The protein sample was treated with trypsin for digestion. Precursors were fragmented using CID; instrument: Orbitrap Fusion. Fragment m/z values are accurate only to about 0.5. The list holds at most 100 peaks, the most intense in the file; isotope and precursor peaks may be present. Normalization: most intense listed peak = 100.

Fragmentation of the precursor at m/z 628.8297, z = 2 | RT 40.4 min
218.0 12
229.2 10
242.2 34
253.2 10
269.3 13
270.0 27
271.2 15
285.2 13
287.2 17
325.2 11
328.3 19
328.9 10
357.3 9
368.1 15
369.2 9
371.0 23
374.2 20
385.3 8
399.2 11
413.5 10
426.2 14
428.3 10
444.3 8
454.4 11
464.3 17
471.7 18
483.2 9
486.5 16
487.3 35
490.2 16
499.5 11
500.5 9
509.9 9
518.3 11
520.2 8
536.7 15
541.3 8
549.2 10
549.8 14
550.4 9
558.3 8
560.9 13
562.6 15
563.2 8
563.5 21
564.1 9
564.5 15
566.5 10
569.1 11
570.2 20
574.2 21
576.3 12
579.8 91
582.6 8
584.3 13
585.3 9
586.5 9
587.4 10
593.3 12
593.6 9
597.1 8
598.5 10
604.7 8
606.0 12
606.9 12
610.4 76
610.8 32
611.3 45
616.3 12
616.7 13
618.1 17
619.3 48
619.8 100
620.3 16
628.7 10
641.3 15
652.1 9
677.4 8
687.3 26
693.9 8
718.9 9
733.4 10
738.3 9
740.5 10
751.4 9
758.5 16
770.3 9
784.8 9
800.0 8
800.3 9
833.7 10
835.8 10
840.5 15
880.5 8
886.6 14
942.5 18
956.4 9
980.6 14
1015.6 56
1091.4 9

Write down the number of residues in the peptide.
Residue count: 11.

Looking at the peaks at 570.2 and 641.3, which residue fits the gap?
Observed 71.1, residue mass 71.0, matched to alanine (A).

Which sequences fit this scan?
#1 LQEQAAELQAR - 99%

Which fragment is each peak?
242.2,b2
374.2,y3
487.3,y4
499.5,b4 or y9-H2O²⁺
563.2,y10-H2O²⁺
570.2,b5
616.3,y5
619.8,precursor-H2O²⁺
641.3,b6
687.3,y6
758.5,y7
770.3,b7
886.6,y8
1015.6,y9

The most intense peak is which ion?
m/z 619.8 corresponds to precursor-H2O²⁺, i.e. the whole peptide after loss of water.